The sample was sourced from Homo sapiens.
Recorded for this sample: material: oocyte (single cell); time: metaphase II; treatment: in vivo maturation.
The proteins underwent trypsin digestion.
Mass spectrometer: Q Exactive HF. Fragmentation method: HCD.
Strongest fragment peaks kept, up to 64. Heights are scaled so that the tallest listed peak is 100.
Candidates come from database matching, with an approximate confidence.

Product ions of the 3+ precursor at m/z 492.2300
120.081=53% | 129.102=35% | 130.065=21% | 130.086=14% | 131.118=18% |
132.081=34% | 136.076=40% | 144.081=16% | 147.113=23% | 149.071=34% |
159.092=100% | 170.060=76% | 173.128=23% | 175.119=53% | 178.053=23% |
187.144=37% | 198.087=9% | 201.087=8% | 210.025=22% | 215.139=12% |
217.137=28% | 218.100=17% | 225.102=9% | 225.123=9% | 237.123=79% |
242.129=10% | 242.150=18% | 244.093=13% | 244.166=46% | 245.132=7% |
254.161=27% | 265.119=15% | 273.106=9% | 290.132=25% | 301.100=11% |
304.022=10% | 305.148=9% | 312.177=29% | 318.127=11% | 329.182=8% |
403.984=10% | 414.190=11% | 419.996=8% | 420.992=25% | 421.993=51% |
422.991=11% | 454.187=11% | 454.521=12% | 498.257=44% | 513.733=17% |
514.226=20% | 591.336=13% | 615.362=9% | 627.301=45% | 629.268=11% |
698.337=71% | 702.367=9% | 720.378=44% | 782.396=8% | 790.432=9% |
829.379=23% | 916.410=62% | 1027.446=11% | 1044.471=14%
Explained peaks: 159.092 [imm(W)] | 175.119 [y1] | 290.132 [a2] | 305.148 [y4-18(2+)] | 312.177 [y2] | 318.127 [b2] | 329.182 [LQS internal] | 498.257 [y3] | 513.733 [y8-18(2+)] | 514.226 [y8-17(2+)] | 627.301 [y4] | 698.337 [y5] | 829.379 [y6] | 916.410 [y7] | 1027.446 [y8-17] | 1044.471 [y8]
Likeliest peptide: WMLQSMAEWHR (very high)
Modifications: none | Elemental formula: C66H95N19O16S2 | Theoretical neutral mass: 1473.6646 Da | Bonds covered: 9 of 10 | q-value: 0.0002 | Protein: Developmental pluripotency-associated 5 protein (DPPA5, A6NC42)